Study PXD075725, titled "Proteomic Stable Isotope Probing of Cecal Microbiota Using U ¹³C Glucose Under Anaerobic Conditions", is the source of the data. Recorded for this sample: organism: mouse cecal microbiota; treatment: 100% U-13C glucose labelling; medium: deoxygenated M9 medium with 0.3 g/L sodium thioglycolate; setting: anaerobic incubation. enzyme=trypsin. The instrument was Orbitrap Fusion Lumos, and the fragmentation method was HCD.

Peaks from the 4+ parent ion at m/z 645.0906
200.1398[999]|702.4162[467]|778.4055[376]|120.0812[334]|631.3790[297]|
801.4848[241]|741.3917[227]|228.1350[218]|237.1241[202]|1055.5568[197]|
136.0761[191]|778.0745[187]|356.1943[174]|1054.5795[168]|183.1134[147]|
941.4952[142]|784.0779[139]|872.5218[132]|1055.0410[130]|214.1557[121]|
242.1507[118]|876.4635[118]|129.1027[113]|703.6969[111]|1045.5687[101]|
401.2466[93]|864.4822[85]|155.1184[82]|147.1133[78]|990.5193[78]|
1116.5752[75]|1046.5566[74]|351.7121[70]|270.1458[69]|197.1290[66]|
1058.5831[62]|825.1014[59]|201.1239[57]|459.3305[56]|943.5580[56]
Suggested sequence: NLQIEDITSKDVYDAAVAGDKLAK, secure
PTMs: none; Formula: C112H185N29O40; Calculated mass: 2576.3334 Da; Cleavages seen: 13 of 23; Order taken from the database: N1-L2, D6-I7, T8-Y13, G19-D20, K21-A23
Peak identities: 200.1398 -> a2, 702.4162 -> y7, 631.3790 -> y6, 801.4848 -> y8, 741.3917 -> y21^3, 228.1350 -> b2, 136.0761 -> Imm-Y, 356.1943 -> b3, 784.0779 -> y22^3, 872.5218 -> y9, 1055.0410 -> y20^2, 214.1557 -> int(LQ-CO), 242.1507 -> int(LQ), 876.4635 -> y17^2, 129.1027 -> y1-H2O, 703.6969 -> y20^3, 401.2466 -> y8^2, 147.1133 -> y1, 990.5193 -> y19^2, 351.7121 -> y7^2, 1058.5831 -> y11, 201.1239 -> y2-NH3, 459.3305 -> y4, 943.5580 -> y10